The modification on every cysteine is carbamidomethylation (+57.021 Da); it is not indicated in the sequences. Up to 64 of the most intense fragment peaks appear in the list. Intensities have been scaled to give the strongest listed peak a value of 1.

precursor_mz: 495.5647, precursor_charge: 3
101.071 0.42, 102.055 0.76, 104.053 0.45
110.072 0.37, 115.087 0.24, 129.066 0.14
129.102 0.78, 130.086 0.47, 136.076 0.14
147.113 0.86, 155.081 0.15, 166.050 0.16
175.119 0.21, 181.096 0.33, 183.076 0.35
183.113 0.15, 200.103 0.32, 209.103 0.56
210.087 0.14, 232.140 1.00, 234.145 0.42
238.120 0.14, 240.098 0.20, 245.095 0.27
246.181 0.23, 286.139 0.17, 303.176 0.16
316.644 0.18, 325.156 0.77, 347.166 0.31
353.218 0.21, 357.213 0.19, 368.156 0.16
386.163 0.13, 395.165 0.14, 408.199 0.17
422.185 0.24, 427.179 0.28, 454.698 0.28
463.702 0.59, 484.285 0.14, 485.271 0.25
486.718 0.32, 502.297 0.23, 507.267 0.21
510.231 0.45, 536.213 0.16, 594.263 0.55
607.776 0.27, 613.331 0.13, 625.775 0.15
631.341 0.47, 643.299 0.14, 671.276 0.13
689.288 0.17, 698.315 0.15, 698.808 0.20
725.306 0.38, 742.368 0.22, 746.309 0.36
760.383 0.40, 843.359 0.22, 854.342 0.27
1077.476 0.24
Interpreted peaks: 101.071: immonium Q, 102.055: immonium E, 104.053: immonium M, 110.072: immonium H, 129.102: y1-H2O, 130.086: y1-NH3, 147.113: y1, 183.076: b2-NH3, 200.103: b2, 246.181: y2, 357.213: y3-NH3, 395.165: AHGE internal, 408.199: b4, 484.285: y4-H2O, 485.271: y4-NH3, 502.297: y4, 594.263: b6, 607.776: y10++, 613.331: y5-H2O, 631.341: y5, 643.299: y11++, 698.315: y12-H2O++, 698.808: y12-NH3++, 725.306: b7, 742.368: y6-H2O, 760.383: y6, 854.342: b8
Suggested sequence: AQAHGEMEEQQVK
Assignment confidence: firm, 99%
Modified residues: none
Calculated monoisotopic mass: 1483.6725 Da
Error: -0.2 ppm
Intensity explained: 48%
Bonds covered: 9 of 12
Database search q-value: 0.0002
Protein: Uncharacterized protein (AXG93_2269s1110, A0A176VIP7)
Taxon: Marchantia polymorpha
Observed mass: 1483.672 Da

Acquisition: The sample is from Marchantia polymorpha. Proteolysis was carried out with trypsin. Fragmentation was carried out by HCD, with Q Exactive Plus as the instrument.